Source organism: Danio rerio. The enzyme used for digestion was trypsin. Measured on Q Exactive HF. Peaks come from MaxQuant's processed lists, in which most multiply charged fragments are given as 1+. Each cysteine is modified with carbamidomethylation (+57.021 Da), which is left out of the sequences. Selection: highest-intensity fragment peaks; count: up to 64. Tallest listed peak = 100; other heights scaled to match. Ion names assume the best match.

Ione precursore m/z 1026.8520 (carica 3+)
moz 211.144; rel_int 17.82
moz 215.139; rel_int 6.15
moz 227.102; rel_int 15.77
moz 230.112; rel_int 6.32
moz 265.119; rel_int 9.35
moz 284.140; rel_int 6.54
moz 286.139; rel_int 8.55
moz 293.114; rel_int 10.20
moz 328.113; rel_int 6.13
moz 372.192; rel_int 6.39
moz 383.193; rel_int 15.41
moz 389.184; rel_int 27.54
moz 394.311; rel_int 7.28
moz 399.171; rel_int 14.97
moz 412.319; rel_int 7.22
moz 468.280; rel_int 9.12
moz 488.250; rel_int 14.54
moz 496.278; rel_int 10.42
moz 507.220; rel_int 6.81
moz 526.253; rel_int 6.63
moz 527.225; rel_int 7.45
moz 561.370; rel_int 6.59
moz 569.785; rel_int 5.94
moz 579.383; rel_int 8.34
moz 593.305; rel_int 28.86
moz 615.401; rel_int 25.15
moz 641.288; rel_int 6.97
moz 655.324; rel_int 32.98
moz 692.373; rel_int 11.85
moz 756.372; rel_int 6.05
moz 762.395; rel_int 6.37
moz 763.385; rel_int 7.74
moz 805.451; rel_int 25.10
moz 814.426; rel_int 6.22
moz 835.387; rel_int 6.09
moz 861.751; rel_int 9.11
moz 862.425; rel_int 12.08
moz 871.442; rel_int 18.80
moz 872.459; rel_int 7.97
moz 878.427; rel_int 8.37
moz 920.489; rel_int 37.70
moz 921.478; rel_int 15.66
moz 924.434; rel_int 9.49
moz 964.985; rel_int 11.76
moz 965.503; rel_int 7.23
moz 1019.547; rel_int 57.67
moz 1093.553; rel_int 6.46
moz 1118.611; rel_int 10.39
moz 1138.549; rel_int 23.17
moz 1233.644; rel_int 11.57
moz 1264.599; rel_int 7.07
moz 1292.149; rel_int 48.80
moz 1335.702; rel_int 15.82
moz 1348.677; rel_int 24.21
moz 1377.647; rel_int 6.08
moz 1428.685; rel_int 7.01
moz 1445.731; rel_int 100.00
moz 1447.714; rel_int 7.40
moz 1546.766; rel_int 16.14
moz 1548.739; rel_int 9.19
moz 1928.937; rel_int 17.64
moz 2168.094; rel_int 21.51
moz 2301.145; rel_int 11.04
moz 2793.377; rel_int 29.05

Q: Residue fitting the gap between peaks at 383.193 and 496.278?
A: Peak-to-peak difference 113.085; matches leucine or isoleucine (L/I), residue mass 113.084.

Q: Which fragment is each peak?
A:
211.144	int(PL)
215.139	int(IT)
227.102	int(EP)
284.140	int(PW)
286.139	b3
328.113	int(PDD)
383.193	b4
468.280	a5
496.278	b5
526.253	int(PDDVV)
527.225	int(PWDQ)
593.305	y5
655.324	int(PWDQK)
692.373	y6
805.451	y7
920.489	y8
964.985	y18++
1019.547	y9
1118.611	y10
1233.644	y11
1292.149	y23++
1348.677	y12
1428.685	y13-NH3
1445.731	y13
1546.766	y14
1928.937	y18
2168.094	y20-NH3
2793.377	y25

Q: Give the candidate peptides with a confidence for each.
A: {"GVEPLPWDQKPGDITPDDVVDLVNQGFK": 0.99}